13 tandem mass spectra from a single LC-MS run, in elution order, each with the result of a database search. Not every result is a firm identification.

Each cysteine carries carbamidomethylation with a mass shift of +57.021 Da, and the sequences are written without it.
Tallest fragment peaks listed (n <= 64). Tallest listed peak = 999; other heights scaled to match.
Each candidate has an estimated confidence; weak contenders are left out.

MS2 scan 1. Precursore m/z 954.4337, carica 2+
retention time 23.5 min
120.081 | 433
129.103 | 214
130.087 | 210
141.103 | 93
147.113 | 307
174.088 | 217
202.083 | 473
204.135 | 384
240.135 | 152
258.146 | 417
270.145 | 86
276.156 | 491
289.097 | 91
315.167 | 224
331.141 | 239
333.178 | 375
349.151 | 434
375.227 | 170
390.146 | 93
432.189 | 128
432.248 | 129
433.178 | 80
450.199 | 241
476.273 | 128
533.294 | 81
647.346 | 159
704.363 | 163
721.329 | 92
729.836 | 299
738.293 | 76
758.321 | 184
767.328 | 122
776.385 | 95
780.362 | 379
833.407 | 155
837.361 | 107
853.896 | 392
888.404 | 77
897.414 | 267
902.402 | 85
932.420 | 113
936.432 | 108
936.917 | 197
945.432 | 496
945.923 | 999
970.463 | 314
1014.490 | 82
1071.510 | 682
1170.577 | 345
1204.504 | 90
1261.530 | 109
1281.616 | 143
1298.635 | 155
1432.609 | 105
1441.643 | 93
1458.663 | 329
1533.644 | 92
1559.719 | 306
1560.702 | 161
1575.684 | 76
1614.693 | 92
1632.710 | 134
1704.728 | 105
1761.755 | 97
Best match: unassigned
Observed mass: 1906.853 Da

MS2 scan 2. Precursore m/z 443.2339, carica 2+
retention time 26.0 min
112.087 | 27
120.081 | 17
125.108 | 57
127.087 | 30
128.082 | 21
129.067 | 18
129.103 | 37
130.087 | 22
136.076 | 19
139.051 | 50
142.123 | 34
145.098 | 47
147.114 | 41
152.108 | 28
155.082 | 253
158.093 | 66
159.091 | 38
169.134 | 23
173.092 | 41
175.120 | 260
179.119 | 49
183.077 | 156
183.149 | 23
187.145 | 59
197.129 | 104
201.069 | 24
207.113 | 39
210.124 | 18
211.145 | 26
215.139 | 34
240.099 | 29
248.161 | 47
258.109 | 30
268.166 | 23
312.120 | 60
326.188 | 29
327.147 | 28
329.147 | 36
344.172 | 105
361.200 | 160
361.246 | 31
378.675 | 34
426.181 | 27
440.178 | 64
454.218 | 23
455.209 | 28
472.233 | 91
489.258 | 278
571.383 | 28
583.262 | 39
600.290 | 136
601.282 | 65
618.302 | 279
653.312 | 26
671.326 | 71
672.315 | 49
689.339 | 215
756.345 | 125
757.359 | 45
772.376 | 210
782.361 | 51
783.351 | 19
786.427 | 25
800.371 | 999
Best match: LT[Dehydrated]AEQWR, 90%
Elemental formula: C40H60N12O11 | Observed mass: 884.453 Da
Annotated peaks: 112.087 is Imm-R-NH3, 127.087 is internal-T[Dehydrated]A-CO, 155.082 is internal-T[Dehydrated]A, 158.093 is y1-NH3, 159.091 is Imm-W, 169.134 is a2, 175.120 is y1, 179.119 is b2-H2O, 197.129 is b2, 240.099 is internal-EQ-H2O, 258.109 is internal-EQ, 268.166 is b3, 329.147 is internal-AEQ, 344.172 is y2-NH3, 361.200 is y2, 472.233 is y3-NH3, 489.258 is y3, 600.290 is y4-H2O, 618.302 is y4, 671.326 is y5-H2O, 672.315 is y5-NH3, 689.339 is y5, 772.376 is y6

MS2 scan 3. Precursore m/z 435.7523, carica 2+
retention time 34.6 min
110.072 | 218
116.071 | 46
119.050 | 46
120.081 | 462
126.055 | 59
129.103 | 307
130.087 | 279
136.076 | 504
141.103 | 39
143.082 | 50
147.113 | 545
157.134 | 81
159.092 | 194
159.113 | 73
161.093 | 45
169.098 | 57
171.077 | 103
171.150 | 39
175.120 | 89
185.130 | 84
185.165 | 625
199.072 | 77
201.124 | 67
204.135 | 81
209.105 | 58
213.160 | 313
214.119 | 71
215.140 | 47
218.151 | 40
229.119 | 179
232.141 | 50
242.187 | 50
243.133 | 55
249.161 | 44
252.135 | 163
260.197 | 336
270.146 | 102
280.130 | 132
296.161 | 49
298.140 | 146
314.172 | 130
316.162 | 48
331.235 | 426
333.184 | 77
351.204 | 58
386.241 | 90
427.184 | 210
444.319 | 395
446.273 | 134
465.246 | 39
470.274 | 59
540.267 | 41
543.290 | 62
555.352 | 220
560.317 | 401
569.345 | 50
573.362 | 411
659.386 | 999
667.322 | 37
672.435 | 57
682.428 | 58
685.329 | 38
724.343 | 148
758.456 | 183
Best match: ES[Dehydrated]VELALK, 55%; else E[Dehydrated]SVELALK, 30%
Localization is not certain.
Observed mass: 869.490 Da
Annotated peaks, taking the likeliest candidate: 129.103 is y1-H2O, 130.087 is y1-NH3, 147.113 is y1, 171.077 is a2, 199.072 is b2, 242.187 is y2-H2O, 260.197 is y2, 270.146 is a3, 280.130 is b3-H2O, 296.161 is internal-ELA-H2O, 298.140 is b3, 314.172 is internal-ELA, 331.235 is y3, 427.184 is b4, 444.319 is y4, 540.267 is b5, 555.352 is y5-H2O, 573.362 is y5, 672.435 is y6

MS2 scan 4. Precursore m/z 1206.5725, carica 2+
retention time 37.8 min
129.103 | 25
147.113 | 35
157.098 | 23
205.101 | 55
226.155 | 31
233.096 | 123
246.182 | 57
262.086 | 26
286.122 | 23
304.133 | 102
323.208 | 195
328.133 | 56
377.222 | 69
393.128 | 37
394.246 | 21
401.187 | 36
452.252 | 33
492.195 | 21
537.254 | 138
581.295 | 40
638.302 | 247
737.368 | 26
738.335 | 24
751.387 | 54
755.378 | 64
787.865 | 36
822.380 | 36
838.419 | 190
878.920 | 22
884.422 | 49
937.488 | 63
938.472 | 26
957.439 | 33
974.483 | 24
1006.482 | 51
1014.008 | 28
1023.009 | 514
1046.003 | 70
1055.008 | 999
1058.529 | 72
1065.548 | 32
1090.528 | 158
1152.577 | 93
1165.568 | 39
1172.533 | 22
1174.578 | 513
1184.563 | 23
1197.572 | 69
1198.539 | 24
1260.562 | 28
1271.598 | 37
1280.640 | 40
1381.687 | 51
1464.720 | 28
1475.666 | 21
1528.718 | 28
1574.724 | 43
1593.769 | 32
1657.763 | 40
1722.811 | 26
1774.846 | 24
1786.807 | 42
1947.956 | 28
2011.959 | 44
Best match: TMAPPKEEM[Oxidation]TQSQVSITCMVK, 99%
Elemental formula: C99H170N26O35S4 | Observed mass: 2411.130 Da
Annotated peaks: 129.103 is y1-H2O, 147.113 is y1, 205.101 is a2, 226.155 is internal-PK, 233.096 is b2, 246.182 is y2, 262.086 is internal-TC, 286.122 is b3-H2O, 304.133 is b3, 323.208 is internal-PPK, 377.222 is y3, 393.128 is internal-TCM, 394.246 is internal-APPK, 401.187 is b4, 452.252 is internal-PPKE, 492.195 is internal-TCMV, 537.254 is y4, 581.295 is internal-PPKEE, 638.302 is y5, 737.368 is b7-H2O, 738.335 is b13++, 751.387 is y6, 755.378 is b7, 787.865 is b14++, 822.380 is b15-H2O++, 838.419 is y7, 878.920 is b16-H2O++, 884.422 is b8, 937.488 is y8, 974.483 is y17-CH4SO++, 1006.482 is y17++, 1023.009 is y18-CH4SO++, 1046.003 is y18-H2O++, 1055.008 is y18++, 1058.529 is y19-CH4SO++, 1065.548 is y9, 1090.528 is y19++, 1152.577 is y10, 1174.578 is precursor-CH4SO++, 1197.572 is precursor-H2O++, 1260.562 is b11, 1280.640 is y11, 1381.687 is y12, 1464.720 is y13-CH4SO, 1475.666 is b13, 1528.718 is y13, 1574.724 is b14, 1593.769 is y14-CH4SO, 1657.763 is y14, 1722.811 is y15-CH4SO, 1774.846 is b16, 1786.807 is y15, 1947.956 is y17-CH4SO, 2011.959 is y17

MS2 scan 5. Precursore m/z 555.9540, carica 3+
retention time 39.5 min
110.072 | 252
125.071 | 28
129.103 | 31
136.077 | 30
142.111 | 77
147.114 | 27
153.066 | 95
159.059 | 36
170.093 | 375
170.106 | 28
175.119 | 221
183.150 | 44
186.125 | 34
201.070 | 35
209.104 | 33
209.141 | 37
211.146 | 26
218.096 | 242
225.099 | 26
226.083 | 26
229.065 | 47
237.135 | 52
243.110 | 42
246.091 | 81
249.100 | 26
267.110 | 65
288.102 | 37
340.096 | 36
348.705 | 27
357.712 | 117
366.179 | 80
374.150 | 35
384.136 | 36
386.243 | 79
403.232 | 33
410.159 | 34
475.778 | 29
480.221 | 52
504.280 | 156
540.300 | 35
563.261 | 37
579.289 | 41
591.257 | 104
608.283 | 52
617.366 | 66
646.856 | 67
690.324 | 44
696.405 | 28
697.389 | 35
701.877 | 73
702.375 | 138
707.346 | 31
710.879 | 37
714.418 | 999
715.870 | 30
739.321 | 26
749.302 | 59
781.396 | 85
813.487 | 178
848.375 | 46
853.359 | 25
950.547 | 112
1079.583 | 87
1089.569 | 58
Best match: unassigned
Observed mass: 1664.840 Da

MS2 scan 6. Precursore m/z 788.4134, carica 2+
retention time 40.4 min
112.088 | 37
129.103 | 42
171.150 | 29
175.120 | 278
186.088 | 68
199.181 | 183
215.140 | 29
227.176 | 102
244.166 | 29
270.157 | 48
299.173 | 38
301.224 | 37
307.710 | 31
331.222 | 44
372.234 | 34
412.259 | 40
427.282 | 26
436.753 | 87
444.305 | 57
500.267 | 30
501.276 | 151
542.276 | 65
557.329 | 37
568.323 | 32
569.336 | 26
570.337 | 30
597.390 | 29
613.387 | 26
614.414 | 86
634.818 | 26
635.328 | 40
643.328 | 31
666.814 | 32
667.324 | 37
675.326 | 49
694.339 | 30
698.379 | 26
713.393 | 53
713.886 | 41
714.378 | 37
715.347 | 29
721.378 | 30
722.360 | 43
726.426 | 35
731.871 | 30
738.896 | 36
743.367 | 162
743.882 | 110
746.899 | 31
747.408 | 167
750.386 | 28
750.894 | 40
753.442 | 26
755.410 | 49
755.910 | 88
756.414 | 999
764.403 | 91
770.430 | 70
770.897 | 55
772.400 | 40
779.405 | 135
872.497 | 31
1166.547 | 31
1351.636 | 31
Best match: LLGQM[Dioxidation]EEEGILRR, 90%
Elemental formula: C65H114N20O23S | Observed mass: 1574.812 Da
Annotated peaks: 112.088 is Imm-R-NH3, 175.120 is y1, 199.181 is a2, 227.176 is b2, 299.173 is internal-LGQ, 331.222 is y2, 372.234 is y6++, 412.259 is b4, 427.282 is y3-NH3, 436.753 is y7++, 444.305 is y3, 501.276 is y8++, 597.390 is y5-NH3, 614.414 is y5, 666.814 is y11-NH3++, 675.326 is y11++, 726.426 is y6-NH3, 731.871 is y12++, 779.405 is precursor-H2O++, 872.497 is y7

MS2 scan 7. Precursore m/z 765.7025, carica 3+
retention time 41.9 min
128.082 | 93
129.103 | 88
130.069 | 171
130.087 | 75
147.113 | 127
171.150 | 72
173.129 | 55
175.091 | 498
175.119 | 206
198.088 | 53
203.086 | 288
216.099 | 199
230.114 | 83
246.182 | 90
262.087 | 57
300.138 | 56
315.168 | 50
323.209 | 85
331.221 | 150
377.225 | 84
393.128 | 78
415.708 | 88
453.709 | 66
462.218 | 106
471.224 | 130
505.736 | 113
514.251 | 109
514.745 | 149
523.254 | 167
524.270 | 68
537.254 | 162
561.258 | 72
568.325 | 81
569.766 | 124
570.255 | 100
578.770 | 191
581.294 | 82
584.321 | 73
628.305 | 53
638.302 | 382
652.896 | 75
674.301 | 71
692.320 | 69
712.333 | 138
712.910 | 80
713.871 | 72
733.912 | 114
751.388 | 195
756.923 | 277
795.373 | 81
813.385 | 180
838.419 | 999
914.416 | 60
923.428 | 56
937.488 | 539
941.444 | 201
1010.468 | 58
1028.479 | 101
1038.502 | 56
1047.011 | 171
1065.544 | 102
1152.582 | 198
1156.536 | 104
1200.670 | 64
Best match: MAPPKEEMTQSQVSITCMVK, 99%
Elemental formula: C95H163N25O32S4 | Observed mass: 2294.086 Da
Annotated peaks: 129.103 is y1-H2O, 130.087 is y1-NH3, 147.113 is y1, 175.091 is a2, 198.088 is internal-QS-H2O, 203.086 is b2, 216.099 is internal-QS, 230.114 is internal-TQ, 246.182 is y2, 262.087 is internal-TC, 300.138 is b3, 315.168 is internal-SQV, 323.209 is internal-PPK, 377.225 is y3, 393.128 is internal-TCM, 524.270 is y9-H2O++, 537.254 is y4, 581.294 is internal-PPKEE, 638.302 is y5, 712.333 is internal-PPKEEM, 751.388 is y6, 838.419 is y7, 914.416 is b8, 937.488 is y8, 941.444 is y16-NH3++, 1038.502 is y18-NH3++, 1047.011 is y18++, 1065.544 is y9, 1152.582 is y10

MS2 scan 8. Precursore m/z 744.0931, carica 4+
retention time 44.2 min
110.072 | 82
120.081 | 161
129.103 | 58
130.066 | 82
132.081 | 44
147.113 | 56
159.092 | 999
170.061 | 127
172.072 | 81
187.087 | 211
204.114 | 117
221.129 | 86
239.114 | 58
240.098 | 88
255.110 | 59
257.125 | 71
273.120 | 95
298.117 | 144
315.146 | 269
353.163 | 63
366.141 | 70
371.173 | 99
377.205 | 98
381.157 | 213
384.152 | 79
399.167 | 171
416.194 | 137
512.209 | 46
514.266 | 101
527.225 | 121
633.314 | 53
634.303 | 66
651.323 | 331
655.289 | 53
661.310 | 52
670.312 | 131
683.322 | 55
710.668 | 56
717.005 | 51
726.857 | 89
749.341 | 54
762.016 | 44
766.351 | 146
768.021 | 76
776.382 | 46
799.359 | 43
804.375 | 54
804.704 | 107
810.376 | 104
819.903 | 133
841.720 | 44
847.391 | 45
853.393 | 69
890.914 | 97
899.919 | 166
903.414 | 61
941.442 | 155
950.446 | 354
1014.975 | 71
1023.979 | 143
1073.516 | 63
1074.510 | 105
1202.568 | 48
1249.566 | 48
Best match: ETWQQGNTFTCSVLHEGLHN[Ammonia-loss]HHTEK, 35%; else none of these, 65%
Observed mass: 2972.343 Da
Annotated peaks: 110.072 is Imm-H, 120.081 is Imm-F, 129.103 is y1-H2O, 147.113 is y1, 159.092 is Imm-W, 255.110 is internal-GNT-H2O, 273.120 is internal-GNT, 377.205 is y3, 399.167 is b3-H2O, 416.194 is internal-TWQ, 514.266 is y4, 527.225 is b4-H2O, 633.314 is y5-H2O, 634.303 is y5-NH3, 651.323 is y5, 655.289 is b5-H2O, 661.310 is y11++, 710.668 is y18+++, 810.376 is y21+++, 890.914 is y15++, 941.442 is y16++, 1014.975 is y17++

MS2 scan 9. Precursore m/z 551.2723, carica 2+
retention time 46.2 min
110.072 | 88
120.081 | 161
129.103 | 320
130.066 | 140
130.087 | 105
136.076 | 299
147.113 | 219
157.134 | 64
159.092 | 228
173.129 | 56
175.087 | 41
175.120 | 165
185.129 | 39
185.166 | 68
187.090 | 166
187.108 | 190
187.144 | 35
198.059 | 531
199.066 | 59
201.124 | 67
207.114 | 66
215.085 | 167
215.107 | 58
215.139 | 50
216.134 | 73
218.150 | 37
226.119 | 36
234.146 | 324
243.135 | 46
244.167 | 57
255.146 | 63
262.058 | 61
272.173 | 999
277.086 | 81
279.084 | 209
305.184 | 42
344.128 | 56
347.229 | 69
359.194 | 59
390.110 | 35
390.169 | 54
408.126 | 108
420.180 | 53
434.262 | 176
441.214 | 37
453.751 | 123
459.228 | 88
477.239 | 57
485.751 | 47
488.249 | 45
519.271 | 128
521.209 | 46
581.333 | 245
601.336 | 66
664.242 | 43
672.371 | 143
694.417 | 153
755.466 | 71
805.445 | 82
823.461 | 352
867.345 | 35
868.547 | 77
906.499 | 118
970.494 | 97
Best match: MM[Oxidation]ELFSISK, 99%
Elemental formula: C48H80N10O15S2 | Observed mass: 1100.530 Da
Annotated peaks: 120.081 is Imm-F, 129.103 is y1-H2O, 130.087 is y1-NH3, 147.113 is y1, 215.085 is b2-CH4SO, 216.134 is y2-H2O, 234.146 is y2, 279.084 is b2, 344.128 is b3-CH4SO, 347.229 is y3, 390.169 is internal-M[Oxidation]EL, 408.126 is b3, 434.262 is y4, 453.751 is y8-CH4SO++, 477.239 is y8-NH3++, 485.751 is y8++, 519.271 is precursor-CH4SO++, 521.209 is b4, 581.333 is y5, 694.417 is y6, 805.445 is y7-H2O, 823.461 is y7, 906.499 is y8-CH4SO, 970.494 is y8

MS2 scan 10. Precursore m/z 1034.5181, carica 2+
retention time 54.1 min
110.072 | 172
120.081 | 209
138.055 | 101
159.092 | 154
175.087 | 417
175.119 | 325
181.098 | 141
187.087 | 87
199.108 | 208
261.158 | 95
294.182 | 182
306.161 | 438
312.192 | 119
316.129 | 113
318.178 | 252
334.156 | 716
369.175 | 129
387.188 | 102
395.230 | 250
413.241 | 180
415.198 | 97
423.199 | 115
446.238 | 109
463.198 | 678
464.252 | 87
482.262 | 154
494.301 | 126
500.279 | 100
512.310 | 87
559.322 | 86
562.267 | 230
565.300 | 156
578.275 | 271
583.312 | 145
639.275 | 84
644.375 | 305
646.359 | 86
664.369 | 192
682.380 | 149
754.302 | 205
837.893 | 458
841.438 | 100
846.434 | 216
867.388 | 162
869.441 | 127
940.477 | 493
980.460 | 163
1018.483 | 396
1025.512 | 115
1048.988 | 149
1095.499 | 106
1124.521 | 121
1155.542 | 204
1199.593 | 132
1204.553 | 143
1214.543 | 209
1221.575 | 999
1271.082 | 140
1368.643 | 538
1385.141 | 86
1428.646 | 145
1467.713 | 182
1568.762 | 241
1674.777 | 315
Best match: STPTLTVFPPSTEELQGNK + a sodium ion in place of a proton (+21.982 Da) (site open), 90%
Observed mass: 2067.022 Da
Annotated peaks: 120.081 is Imm-F, 261.158 is y2, 294.182 is internal-PTL-H2O, 312.192 is internal-PTL, 318.178 is y3, 369.175 is b4-H2O, 387.188 is b4, 413.241 is internal-TPTL, 446.238 is y4, 482.262 is b5-H2O, 500.279 is b5, 512.310 is internal-PTLTV, 559.322 is y5, 583.312 is b6-H2O, 682.380 is b7-H2O, 940.477 is y17++, 1025.512 is precursor-H2O++, 1124.521 is y10, 1204.553 is y11-NH3, 1221.575 is y11, 1368.643 is y12, 1467.713 is y13, 1568.762 is y14

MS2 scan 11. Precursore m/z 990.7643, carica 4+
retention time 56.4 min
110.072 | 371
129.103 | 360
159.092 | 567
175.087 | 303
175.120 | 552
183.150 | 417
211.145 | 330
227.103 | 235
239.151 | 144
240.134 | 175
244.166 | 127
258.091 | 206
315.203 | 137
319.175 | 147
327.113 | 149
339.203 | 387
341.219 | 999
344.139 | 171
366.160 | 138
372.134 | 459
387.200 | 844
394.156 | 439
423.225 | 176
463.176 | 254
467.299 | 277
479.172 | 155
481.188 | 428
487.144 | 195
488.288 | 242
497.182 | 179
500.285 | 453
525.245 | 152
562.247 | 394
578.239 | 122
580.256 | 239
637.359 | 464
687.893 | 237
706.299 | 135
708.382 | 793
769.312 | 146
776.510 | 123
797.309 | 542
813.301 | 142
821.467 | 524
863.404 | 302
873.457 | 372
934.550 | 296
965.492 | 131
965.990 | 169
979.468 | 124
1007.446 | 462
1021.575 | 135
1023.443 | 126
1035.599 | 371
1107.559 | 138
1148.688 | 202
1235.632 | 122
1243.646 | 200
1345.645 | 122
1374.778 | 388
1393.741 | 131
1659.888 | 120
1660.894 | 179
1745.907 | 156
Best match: CLHSVGCPLPLQKPLVN[Deamidated]NWPCNPELTLIAHLPDR, 35%; else CLHSVGCPLPLQKPLVNNWPCNPELTLIAHLPDR with an M+1 precursor, 30%; else CLHSVGCPLPLQKPLVNN[Deamidated]WPCNPELTLIAHLPDR, 25%
The 1 Da shift has two readings: isotope or deamidation.
Observed mass: 3959.028 Da
Annotated peaks, taking the likeliest candidate: 110.072 is Imm-H, 159.092 is Imm-W, 175.120 is y1, 319.175 is y5++, 339.203 is internal-PLQ, 372.134 is internal-PCN, 387.200 is y3, 467.299 is internal-PLQK, 500.285 is y4, 687.893 is y12++, 708.382 is y6, 821.467 is y7, 873.457 is y15++, 934.550 is y8, 1035.599 is y9, 1148.688 is y10, 1235.632 is y21++, 1345.645 is b12-NH3, 1374.778 is y12, 1745.907 is y15

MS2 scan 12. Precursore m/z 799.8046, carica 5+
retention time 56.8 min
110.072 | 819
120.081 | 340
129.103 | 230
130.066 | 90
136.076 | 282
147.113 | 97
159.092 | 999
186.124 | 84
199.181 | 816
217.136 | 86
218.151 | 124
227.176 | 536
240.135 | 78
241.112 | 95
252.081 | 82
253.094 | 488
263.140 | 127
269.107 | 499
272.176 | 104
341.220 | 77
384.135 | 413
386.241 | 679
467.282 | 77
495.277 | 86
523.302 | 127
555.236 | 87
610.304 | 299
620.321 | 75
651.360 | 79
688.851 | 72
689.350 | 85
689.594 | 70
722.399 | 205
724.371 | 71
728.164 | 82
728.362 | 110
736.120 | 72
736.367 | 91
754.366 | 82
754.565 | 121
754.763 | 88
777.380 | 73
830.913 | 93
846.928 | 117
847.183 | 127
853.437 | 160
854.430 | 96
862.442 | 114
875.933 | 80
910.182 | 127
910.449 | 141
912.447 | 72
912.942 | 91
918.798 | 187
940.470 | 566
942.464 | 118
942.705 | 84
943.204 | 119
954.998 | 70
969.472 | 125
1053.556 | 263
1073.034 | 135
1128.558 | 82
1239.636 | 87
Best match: IIMHDPFAMRPFFGYNFGKYLAHWLSMAQHPAAK with an M+2 precursor, 99%
Elemental formula: C190H270N48O42S3 | Observed mass: 3993.987 Da (M+2 peak)
Annotated peaks: 110.072 is Imm-H, 120.081 is Imm-F, 129.103 is y1-H2O, 136.076 is Imm-Y, 147.113 is y1, 159.092 is Imm-W, 186.124 is internal-GK, 199.181 is a2, 218.151 is y2, 227.176 is b2, 240.135 is internal-PAA, 241.112 is internal-MH-CO, 253.094 is internal-HD, 269.107 is internal-MH, 384.135 is internal-MHD, 386.241 is y4, 467.282 is a4, 495.277 is b4, 523.302 is y5, 610.304 is b5, 620.321 is y11++, 651.360 is y6, 688.851 is y12++, 689.350 is b6-H2O, 722.399 is y7, 724.371 is y13++, 830.913 is b14++, 853.437 is y8, 854.430 is b7, 862.442 is y15++, 912.447 is b15++, 912.942 is b15++ isotope, 918.798 is b23+++, 940.470 is y9, 954.998 is y17++, 969.472 is b16++, 1053.556 is y10, 1128.558 is y29+++, 1239.636 is y11

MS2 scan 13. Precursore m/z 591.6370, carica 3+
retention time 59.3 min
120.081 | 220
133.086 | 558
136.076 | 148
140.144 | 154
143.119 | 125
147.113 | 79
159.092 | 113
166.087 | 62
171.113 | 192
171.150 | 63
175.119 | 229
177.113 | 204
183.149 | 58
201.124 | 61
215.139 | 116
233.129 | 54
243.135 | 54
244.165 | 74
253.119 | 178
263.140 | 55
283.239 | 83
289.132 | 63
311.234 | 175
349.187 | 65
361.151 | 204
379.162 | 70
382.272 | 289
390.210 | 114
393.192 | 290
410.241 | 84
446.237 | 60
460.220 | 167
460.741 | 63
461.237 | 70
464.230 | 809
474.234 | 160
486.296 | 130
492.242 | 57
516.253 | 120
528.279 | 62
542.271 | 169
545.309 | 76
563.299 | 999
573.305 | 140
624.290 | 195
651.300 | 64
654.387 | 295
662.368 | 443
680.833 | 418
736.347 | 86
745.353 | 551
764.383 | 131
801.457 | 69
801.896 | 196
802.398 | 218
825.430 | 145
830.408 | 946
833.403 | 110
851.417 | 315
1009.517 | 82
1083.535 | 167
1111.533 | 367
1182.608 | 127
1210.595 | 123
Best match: IGIELTDSPYVVASMR, carrying a sodium ion in place of a proton (+21.982 Da) at an undetermined site, 90%
Observed mass: 1771.889 Da
Annotated peaks: 136.076 is Imm-Y, 143.119 is a2, 171.113 is b2, 175.119 is y1, 215.139 is internal-LT, 243.135 is internal-IE, 263.140 is internal-YV, 289.132 is y2-NH3, 393.192 is y3, 464.230 is y4, 563.299 is y5, 624.290 is y11++, 662.368 is y6, 680.833 is y12++, 736.347 is y13-H2O++, 745.353 is y13++, 764.383 is b7, 801.896 is y14++, 802.398 is y14++ isotope, 825.430 is y7, 830.408 is y15++, 833.403 is b8-H2O, 851.417 is b8, 1009.517 is y9, 1083.535 is a10, 1111.533 is b10, 1182.608 is a11, 1210.595 is b11

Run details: Species sampled: Homo sapiens. Enzyme: trypsin. MS/MS on Q Exactive, fragmentation by HCD.